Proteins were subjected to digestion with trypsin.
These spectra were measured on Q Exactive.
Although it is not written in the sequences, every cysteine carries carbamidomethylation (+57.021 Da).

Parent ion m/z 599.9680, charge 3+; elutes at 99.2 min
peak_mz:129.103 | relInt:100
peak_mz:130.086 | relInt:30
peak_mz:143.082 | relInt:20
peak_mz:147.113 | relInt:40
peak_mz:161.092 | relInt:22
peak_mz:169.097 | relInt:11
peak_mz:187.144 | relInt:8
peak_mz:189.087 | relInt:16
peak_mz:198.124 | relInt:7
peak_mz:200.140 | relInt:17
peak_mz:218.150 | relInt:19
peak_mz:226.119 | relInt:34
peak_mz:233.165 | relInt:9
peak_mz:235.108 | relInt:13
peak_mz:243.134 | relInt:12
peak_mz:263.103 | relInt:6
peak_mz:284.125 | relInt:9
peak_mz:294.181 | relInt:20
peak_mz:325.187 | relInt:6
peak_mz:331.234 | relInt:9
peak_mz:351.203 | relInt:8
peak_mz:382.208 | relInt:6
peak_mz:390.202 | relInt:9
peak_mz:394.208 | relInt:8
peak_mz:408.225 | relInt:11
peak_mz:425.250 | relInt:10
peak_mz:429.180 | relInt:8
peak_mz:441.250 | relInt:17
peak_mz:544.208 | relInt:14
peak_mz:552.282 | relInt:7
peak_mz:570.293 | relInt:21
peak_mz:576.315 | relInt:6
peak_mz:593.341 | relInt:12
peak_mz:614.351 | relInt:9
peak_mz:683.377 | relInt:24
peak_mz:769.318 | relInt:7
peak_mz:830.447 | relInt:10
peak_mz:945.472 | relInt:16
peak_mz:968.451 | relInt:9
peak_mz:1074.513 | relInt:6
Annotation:
  129.103 y(1)-H2O
  147.113 y(1)
  226.119 internal PQ
  130.086 y(1)-NH3
  683.377 y(5)
  570.293 y(4)
  294.181 y(2)
  441.250 y(3)
  200.140 b(2)
  945.472 y(7)
  544.208 internal PAMED
  235.108 internal DF-CO
  593.341 b(6)
  243.134 internal LE
  169.097 internal PA
  408.225 b(4)-NH3
  830.447 y(6)
  425.250 b(4)
  968.451 b(9)
  390.202 internal FLE
  429.180 internal PAME
  394.208 internal PQPA
  552.282 y(4)-H2O
  198.124 internal PQ-CO
  263.103 internal DF
  1074.513 y(8)
  576.315 b(6)-NH3
Ranked matches: {"AKPQPAMEDFLEFFK": "high, 99%"}
Calculated mass: 1796.8807 Da; Intensity explained: 76%; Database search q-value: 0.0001; Order taken from the database: A1-K2, P3-Q4, P5-A6